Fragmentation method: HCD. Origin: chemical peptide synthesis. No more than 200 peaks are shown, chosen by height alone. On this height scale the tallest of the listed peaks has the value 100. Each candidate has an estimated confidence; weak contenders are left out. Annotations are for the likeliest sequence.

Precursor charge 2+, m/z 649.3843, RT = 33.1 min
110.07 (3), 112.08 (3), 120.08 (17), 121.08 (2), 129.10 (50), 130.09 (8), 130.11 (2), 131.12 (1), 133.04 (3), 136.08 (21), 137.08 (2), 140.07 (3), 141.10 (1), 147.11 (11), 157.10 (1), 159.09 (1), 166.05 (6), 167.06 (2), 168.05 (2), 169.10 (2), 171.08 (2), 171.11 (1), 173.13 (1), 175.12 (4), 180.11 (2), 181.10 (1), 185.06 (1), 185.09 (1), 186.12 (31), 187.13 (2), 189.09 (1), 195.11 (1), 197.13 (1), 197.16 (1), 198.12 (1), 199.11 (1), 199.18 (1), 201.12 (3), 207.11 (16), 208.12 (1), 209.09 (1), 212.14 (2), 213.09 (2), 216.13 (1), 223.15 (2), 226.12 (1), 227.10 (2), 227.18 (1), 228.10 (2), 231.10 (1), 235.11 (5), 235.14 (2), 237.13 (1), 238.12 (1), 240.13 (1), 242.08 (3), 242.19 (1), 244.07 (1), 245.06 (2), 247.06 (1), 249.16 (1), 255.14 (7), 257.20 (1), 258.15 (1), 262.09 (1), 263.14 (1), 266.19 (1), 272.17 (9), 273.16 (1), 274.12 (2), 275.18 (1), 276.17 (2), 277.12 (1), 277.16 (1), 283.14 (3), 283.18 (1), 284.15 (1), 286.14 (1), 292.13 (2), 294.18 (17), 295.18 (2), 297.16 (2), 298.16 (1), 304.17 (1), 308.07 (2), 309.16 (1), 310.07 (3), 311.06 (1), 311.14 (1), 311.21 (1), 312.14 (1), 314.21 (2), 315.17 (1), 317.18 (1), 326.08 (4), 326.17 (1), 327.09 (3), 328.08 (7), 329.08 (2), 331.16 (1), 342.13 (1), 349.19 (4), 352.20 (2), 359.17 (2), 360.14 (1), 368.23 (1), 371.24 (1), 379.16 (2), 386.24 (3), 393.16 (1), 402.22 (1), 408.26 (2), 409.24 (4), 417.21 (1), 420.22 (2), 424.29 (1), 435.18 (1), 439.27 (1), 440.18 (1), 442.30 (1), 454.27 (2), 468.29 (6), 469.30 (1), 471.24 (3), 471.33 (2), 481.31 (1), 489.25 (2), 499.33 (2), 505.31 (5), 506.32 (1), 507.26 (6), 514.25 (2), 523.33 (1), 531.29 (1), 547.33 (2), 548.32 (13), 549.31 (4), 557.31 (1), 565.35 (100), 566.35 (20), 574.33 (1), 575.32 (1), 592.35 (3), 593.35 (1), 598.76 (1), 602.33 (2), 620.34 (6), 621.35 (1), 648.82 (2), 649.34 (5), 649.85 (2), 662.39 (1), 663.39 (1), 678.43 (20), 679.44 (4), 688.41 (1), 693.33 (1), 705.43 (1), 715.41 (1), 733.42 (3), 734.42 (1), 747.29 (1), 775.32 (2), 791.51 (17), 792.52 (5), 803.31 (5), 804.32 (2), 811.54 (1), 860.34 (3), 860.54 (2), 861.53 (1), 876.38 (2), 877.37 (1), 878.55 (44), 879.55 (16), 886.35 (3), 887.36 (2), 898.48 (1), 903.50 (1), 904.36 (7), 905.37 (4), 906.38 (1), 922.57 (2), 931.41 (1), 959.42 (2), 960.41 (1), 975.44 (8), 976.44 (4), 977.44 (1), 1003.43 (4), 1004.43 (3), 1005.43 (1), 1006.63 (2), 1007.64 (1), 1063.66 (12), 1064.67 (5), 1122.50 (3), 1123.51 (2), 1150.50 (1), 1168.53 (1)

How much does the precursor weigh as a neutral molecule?
1296.754 Da, obtained as 2 × (m/z − 1.00728).

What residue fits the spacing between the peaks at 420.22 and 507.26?
Measured gap 87.04 versus residue mass 87.03: a match to serine (S).

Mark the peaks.
* 175.12 = y1
* 272.17 = y2
* 371.24 = y3
* 468.29 = y4
* 565.35 = y5
* 678.43 = y6
* 791.51 = y7
* 878.55 = y8
* 1006.63 = y9
* 1063.66 = y10
* 235.11 = b2
* 292.13 = b3
* 420.22 = b4
* 507.26 = b5
* 620.34 = b6
* 733.42 = b7
* 255.14 = y2-17
* 548.32 = y5-17
* 860.54 = y8-18
* 861.53 = y8-17
* 523.33 = y10-18^2+
* 274.12 = b3-18
* 402.22 = b4-18
* 489.25 = b5-18
* 602.33 = b6-18
* 715.41 = b7-18
* 207.11 = a2
* 592.35 = a6
* 705.43 = a7
* 173.13 = SL-28 internal
* 186.12 = GK internal
* 195.11 = PP internal
* 197.13 = PV internal
* 198.12 = KS-18 internal
* 199.18 = LI-28 internal
* 201.12 = SL internal
* 216.13 = KS internal
* 227.18 = LI internal
* 273.16 = GKS internal
* 294.18 = PPV internal
* 314.21 = SLI internal
* 349.19 = YGK internal
* 386.24 = GKSL internal
* 442.30 = KSLI internal
* 136.08 = imm(Y)
* 137.08 = imm(Y) M+1
* 187.13 = GK internal M+1
* 208.12 = a2 M+1
* 295.18 = PPV internal M+1
* 566.35 = y5 M+1
* 593.35 = a6 M+1
* 621.35 = b6 M+1
* 679.44 = y6 M+1
* 734.42 = b7 M+1
* 792.52 = y7 M+1
* 879.55 = y8 M+1
* 1007.64 = y9 M+1
* 1064.67 = y10 M+1

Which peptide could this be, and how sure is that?
#1 AYGKSLIPPVPR (99%)

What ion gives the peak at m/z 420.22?
It is b4 at m/z 420.22: the first 4 residues (AYGK), charge 1+.